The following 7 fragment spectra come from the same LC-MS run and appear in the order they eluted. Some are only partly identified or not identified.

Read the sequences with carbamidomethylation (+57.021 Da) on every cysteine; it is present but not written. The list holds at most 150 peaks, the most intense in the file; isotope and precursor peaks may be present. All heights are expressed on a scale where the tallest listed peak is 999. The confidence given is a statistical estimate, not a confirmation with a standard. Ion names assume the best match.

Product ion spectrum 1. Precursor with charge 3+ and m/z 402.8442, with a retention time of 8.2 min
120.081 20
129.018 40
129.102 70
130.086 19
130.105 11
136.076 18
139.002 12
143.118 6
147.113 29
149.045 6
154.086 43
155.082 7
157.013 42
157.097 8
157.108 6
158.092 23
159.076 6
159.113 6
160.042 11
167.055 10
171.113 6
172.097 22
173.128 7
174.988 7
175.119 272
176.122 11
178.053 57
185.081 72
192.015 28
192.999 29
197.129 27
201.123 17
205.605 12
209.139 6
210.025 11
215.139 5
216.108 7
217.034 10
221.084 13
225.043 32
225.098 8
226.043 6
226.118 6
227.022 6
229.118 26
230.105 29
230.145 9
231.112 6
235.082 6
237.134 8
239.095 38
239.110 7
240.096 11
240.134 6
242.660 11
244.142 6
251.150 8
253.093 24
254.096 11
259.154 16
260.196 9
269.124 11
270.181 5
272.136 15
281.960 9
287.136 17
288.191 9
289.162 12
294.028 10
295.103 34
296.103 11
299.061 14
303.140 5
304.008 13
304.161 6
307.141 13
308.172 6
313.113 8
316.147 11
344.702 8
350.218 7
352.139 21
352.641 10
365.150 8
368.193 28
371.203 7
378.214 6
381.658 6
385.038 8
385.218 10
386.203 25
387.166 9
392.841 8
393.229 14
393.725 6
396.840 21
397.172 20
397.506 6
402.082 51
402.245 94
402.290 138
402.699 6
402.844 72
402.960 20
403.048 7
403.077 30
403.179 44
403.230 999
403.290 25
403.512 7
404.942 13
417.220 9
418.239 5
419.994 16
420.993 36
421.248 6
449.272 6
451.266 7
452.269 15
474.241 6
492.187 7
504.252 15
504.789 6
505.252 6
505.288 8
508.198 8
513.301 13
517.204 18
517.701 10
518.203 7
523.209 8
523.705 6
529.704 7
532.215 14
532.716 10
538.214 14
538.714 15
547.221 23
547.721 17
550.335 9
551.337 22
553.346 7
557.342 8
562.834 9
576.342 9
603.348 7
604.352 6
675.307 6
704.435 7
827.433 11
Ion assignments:
y1	175.12
y2	289.16
y3	417.22
y4	504.25
y9²⁺	547.22
y9³⁺	365.15
b2	171.11
b6²⁺	352.14
y1-H2O	157.11
y1-NH3	158.09
y2-NH3	272.14
y9-H2O²⁺	538.21
b9-NH3²⁺	508.20
a2	143.12
parent-H2O³⁺	396.84
parent³⁺	402.84
GIH internal	308.17
y1 isotope	176.12
b6²⁺ isotope	352.64
parent-H2O³⁺ isotope	397.17
parent-H2O³⁺ 2nd isotope	397.51
y4 isotope	505.25
y9-H2O²⁺ isotope	538.71
y9²⁺ isotope	547.72
Best hit: LGIHEDSQNR with a calcium ion in place of two protons (+37.947 Da) (unlocalised)
Confidence: 90%
Protein: Heat shock protein HSP 90-alpha (HSP90AA1, P07900)

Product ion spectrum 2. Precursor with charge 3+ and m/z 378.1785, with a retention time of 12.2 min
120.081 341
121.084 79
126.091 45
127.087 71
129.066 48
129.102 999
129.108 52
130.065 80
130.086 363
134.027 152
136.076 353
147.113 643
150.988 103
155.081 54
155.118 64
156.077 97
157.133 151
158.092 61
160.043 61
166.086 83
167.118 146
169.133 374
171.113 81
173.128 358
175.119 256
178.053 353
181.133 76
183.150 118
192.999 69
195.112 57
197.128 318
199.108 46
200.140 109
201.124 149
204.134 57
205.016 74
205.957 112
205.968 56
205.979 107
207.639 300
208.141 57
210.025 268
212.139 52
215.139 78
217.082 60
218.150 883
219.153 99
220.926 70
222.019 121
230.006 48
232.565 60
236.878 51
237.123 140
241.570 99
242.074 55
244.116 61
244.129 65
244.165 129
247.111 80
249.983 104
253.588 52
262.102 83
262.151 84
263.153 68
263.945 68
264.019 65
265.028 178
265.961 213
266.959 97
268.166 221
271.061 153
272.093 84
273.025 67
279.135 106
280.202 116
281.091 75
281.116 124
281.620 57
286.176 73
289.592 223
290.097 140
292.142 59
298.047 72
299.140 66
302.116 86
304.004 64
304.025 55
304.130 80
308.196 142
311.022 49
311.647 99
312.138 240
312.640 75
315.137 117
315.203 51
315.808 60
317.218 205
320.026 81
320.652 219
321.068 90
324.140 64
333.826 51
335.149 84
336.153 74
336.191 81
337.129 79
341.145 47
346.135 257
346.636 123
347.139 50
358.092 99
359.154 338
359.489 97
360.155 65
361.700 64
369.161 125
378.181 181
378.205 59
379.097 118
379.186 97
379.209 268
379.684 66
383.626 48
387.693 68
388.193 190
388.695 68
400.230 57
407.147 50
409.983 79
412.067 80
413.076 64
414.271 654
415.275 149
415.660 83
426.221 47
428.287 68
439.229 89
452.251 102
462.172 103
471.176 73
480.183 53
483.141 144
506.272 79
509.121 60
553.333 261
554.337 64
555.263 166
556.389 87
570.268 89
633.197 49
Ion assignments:
y1	147.11
y2	218.15
y3	317.22
y4	414.27
y4²⁺	207.64
b2	244.13
b3	412.07
b4	509.12
y1-H2O	129.10
y1-NH3	130.09
y2-H2O	200.14
y2-NH3	201.12
parent³⁺	378.18
PVA internal	268.17
PPI internal	308.20
y4²⁺ isotope	208.14
y2 isotope	219.15
y4 isotope	415.28
Best hit: DKDPPIPVAK and an iron(III) ion in place of three protons (+52.911 Da), position not fixed by the fragments
Confidence: 90%
Protein: Protein disulfide-isomerase A4 (PDIA4, P13667)

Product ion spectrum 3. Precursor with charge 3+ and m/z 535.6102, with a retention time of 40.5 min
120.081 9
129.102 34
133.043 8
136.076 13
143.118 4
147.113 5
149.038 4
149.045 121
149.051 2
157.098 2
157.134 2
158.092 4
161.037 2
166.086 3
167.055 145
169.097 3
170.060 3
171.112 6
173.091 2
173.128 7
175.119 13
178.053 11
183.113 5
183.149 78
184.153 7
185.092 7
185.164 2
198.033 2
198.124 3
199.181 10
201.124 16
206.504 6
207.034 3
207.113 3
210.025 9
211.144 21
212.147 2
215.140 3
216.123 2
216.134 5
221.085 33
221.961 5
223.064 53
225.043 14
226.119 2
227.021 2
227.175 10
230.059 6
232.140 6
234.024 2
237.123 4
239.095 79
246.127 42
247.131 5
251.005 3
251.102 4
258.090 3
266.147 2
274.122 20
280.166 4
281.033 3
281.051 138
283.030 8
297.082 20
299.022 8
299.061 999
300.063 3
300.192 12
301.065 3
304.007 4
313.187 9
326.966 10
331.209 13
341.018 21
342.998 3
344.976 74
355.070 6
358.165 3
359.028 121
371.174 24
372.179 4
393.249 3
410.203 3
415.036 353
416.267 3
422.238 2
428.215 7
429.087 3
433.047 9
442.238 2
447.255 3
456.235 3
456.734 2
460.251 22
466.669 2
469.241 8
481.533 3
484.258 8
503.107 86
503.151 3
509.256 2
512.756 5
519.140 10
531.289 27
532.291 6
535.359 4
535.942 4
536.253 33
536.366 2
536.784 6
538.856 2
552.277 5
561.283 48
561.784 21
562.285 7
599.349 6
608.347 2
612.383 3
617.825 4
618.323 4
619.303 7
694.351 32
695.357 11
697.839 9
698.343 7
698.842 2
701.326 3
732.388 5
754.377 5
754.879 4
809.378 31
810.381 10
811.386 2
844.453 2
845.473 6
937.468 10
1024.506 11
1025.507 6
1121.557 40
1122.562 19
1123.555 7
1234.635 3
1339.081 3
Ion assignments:
y1	175.12
y2	232.14
y3	331.21
y4	460.25
y5	531.29
y5²⁺	266.15
y6	694.35
y7	809.38
y8	937.47
y8²⁺	469.24
y9	1024.51
y9²⁺	512.76
y10	1121.56
y10²⁺	561.28
y11	1234.64
y11²⁺	617.83
y12²⁺	697.84
y13²⁺	754.38
b2	211.14
b3	371.17
b4	484.26
b8²⁺	456.24
y1-NH3	158.09
y4-H2O	442.24
y10-H2O²⁺	552.28
a2	183.15
imm. C(cam)	133.04
imm. Y	136.08
a2 isotope	184.15
b2 isotope	212.15
b3 isotope	372.18
b8²⁺ isotope	456.73
y5 isotope	532.29
y10²⁺ isotope	561.78
y10²⁺ 2nd isotope	562.29
y11²⁺ isotope	618.32
y6 isotope	695.36
y12²⁺ isotope	698.34
y12²⁺ 2nd isotope	698.84
y13²⁺ isotope	754.88
y7 isotope	810.38
y7 2nd isotope	811.39
y9 isotope	1025.51
y10 isotope	1122.56
y10 2nd isotope	1123.56
Best hit: PICLPSKDYAEVGR
Confidence: 90%
Bond coverage: 13 of 13; Protein: Haptoglobin (HP, P00738)

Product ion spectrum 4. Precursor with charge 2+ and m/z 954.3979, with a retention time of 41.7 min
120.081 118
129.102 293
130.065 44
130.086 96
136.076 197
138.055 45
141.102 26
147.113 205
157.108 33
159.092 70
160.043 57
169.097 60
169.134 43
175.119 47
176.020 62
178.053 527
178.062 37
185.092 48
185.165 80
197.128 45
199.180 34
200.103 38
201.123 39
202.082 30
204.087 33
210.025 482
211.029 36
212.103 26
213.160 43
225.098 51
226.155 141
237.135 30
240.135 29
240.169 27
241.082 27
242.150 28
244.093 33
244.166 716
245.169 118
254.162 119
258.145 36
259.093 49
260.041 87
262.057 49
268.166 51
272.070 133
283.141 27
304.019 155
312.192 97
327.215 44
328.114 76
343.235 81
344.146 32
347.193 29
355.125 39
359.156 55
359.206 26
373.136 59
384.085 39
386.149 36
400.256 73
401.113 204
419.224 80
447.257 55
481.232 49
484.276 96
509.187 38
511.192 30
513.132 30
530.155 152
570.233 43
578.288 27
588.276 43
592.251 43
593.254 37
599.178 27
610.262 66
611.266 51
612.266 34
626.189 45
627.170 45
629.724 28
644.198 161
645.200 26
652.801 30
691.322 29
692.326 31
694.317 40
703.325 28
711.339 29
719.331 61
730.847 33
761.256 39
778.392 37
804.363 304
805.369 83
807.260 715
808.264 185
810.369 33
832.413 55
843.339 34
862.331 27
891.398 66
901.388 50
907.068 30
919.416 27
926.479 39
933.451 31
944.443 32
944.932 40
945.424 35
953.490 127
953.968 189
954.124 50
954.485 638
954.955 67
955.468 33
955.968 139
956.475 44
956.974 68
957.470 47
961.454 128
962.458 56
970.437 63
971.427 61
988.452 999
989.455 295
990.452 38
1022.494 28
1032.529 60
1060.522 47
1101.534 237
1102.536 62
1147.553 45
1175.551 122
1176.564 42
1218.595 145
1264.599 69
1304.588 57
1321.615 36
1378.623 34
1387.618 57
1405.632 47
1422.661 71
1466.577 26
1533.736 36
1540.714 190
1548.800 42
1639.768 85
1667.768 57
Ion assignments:
y1	147.11
y4	419.22
y7	804.36
y8	891.40
y9	988.45
y10	1101.53
y11	1264.60
b2	272.07
b3	401.11
b4	530.16
b5	644.20
b6	807.26
y1-H2O	129.10
y1-NH3	130.09
y2-NH3	258.15
y9-H2O	970.44
y9-NH3	971.43
b3-NH3	384.09
b4-NH3	513.13
b5-H2O	626.19
b5-NH3	627.17
EEN-H2O internal	355.13
EEN internal	373.14
PCQ internal	386.15
PSPCQ internal	570.23
imm. Y	136.08
b5 isotope	645.20
y7 isotope	805.37
b6 isotope	808.26
y9 isotope	989.46
y9 2nd isotope	990.45
y10 isotope	1102.54
Best hit: CQ[-17.0265]EENYLPSPCQSGQK
Confidence: 75%

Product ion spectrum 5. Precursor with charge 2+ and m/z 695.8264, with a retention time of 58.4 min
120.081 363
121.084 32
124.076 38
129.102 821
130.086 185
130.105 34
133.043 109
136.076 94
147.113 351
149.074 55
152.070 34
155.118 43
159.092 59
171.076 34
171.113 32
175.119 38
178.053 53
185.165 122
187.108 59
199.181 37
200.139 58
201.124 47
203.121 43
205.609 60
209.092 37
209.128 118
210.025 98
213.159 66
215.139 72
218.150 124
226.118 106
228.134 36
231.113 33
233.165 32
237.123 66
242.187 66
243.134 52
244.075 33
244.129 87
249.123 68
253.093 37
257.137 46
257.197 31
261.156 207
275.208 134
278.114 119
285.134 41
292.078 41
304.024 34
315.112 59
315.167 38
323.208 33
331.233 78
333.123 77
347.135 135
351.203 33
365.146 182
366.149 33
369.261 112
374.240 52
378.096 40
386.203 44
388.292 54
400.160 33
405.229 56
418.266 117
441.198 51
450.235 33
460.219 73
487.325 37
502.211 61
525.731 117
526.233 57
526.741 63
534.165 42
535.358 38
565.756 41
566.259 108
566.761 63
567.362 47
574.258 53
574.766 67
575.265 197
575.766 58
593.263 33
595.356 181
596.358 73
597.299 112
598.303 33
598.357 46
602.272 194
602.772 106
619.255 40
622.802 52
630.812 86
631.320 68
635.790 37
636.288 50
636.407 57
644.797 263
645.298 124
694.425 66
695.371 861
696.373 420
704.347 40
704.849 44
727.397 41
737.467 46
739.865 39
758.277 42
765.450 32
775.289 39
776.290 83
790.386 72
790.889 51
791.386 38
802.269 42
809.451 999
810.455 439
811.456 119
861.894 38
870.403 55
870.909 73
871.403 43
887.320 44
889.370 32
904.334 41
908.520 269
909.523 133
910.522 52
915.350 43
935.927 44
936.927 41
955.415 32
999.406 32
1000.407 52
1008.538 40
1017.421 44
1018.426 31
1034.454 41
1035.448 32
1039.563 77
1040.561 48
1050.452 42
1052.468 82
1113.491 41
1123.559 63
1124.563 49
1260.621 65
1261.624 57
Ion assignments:
y1	147.11
y2	261.16
y3	374.24
y4	487.33
y10²⁺	574.77
b2	243.13
b7	775.29
b8	904.33
b9	1017.42
y1-H2O	129.10
y1-NH3	130.09
y2-NH3	244.13
y5-H2O	598.36
y9-NH3	1034.45
y10-H2O²⁺	565.76
y10-NH3²⁺	566.26
y11-NH3²⁺	622.80
b9-H2O	999.41
a2	215.14
y1-H2O isotope	130.11
y10-NH3²⁺ isotope	566.76
b9 isotope	1018.43
y9-NH3 isotope	1035.45
Best hit: ELPPGVEELLNK plus an iron(III) ion in place of three protons (+52.911 Da), site not determined
Confidence: 90%
Protein: Major vault protein (MVP, Q14764)

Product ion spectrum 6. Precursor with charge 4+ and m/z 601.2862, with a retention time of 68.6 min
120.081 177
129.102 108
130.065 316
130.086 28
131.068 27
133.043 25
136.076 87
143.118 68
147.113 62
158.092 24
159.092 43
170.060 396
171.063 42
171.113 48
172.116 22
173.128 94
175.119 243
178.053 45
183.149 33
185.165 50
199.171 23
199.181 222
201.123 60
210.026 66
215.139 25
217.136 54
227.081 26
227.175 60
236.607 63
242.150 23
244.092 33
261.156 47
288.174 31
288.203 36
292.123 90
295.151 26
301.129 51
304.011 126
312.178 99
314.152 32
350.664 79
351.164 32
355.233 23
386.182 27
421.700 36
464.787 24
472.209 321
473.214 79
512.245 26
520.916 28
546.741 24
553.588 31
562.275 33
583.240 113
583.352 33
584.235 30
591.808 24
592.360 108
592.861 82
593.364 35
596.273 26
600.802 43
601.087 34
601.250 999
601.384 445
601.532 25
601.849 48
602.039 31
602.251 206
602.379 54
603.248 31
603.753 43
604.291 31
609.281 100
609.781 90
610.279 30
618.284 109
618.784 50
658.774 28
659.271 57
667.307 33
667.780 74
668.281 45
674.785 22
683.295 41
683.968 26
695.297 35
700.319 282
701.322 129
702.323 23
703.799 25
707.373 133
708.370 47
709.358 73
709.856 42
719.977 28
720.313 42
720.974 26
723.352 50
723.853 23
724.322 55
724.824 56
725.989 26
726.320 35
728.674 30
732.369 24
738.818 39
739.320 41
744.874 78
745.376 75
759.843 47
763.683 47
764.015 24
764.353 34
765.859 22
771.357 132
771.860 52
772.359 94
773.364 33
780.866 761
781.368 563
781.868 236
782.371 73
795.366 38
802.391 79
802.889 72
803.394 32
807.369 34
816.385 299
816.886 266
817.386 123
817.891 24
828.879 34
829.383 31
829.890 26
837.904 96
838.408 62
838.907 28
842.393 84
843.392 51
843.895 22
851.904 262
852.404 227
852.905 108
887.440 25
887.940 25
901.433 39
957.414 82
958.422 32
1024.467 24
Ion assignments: none
Best hit: no peptide assigned

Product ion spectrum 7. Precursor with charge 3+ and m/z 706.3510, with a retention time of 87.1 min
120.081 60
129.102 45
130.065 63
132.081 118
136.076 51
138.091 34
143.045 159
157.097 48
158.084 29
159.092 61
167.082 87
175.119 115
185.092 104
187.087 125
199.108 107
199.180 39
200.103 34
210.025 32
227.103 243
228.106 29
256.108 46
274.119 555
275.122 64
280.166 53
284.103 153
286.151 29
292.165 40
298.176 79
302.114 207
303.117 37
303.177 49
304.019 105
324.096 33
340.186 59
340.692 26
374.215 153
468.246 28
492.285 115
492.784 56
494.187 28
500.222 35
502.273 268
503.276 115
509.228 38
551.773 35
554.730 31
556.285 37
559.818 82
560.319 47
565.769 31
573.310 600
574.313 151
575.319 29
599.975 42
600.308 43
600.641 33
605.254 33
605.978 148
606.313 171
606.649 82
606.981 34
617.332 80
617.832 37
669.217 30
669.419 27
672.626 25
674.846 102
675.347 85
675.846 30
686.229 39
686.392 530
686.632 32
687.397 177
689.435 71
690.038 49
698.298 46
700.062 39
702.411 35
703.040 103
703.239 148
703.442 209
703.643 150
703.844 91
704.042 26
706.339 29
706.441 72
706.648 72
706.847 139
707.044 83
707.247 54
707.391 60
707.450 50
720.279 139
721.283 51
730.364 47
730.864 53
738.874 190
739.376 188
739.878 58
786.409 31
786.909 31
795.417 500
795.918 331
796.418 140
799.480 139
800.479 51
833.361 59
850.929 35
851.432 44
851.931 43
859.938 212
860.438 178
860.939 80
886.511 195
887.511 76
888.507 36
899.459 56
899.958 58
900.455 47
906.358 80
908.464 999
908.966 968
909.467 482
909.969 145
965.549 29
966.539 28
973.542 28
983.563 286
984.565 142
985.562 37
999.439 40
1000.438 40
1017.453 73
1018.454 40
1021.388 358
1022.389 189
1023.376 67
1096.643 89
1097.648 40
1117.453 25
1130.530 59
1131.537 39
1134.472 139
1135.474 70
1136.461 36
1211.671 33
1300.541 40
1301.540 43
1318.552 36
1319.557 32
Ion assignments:
y1	175.12
y2	303.18
y3	374.22
y4	502.27
y5	573.31
y6	686.39
y7	799.48
y8	886.51
y9	983.56
y9²⁺	492.29
y10	1096.64
y11	1211.67
y12²⁺	674.85
y13²⁺	738.87
y14²⁺	795.42
y15²⁺	859.94
y16²⁺	908.46
y16³⁺	605.98
b2	302.11
b7	906.36
b8	1021.39
b9	1134.47
b11	1318.55
y2-NH3	286.15
y5-NH3	556.29
y9-H2O	965.55
y9-NH3	966.54
y13-NH3²⁺	730.36
y14-H2O²⁺	786.41
y15-H2O²⁺	850.93
y15-NH3²⁺	851.43
y16-H2O²⁺	899.46
b2-H2O	284.10
b9-NH3	1117.45
b11-H2O	1300.54
b11-NH3	1301.54
a2	274.12
PS-CO internal	157.10
PS-H2O internal	167.08
PS internal	185.09
PE-CO internal	199.11
AQ internal	200.10
PE internal	227.10
IPS-H2O internal	280.17
IPS internal	298.18
PEL internal	340.19
PELQ internal	468.25
LQD[+21.9819]D internal	494.19
PELQD[+21.9819] internal	605.25
PELQD[+21.9819]D internal	720.28
imm. W	159.09
PE internal isotope	228.11
a2 isotope	275.12
b2 isotope	303.12
y9²⁺ isotope	492.78
y4 isotope	503.28
y5 isotope	574.31
y5 2nd isotope	575.32
y16³⁺ isotope	606.31
y16³⁺ 2nd isotope	606.65
y16³⁺ 3rd isotope	606.98
y12²⁺ isotope	675.35
y12²⁺ 2nd isotope	675.85
y6 isotope	687.40
PELQD[+21.9819]D internal isotope	721.28
y13-NH3²⁺ isotope	730.86
y13²⁺ isotope	739.38
y13²⁺ 2nd isotope	739.88
y14-H2O²⁺ isotope	786.91
y14²⁺ isotope	795.92
y14²⁺ 2nd isotope	796.42
y7 isotope	800.48
y15-NH3²⁺ isotope	851.93
y15²⁺ isotope	860.44
y15²⁺ 2nd isotope	860.94
y8 isotope	887.51
y8 2nd isotope	888.51
y16-H2O²⁺ isotope	899.96
y16-H2O²⁺ 2nd isotope	900.46
y16²⁺ isotope	908.97
y16²⁺ 2nd isotope	909.47
y16²⁺ 3rd isotope	909.97
y9 isotope	984.57
y9 2nd isotope	985.56
b8 isotope	1022.39
y10 isotope	1097.65
b9 isotope	1135.47
b11 isotope	1319.56
Best hit: DWPELQDDIPSILAQAQR plus a sodium ion in place of a proton (+21.982 Da), site not determined
Confidence: 90%
Protein: NACHT, LRR and PYD domains-containing protein 7 (NLRP7, Q8WX94)

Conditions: Derived from Homo sapiens. The sample: material: oocyte (single cell); time: metaphase II; treatment: in vivo maturation. Protease for the digest: trypsin. These are HCD spectra acquired on Q Exactive HF.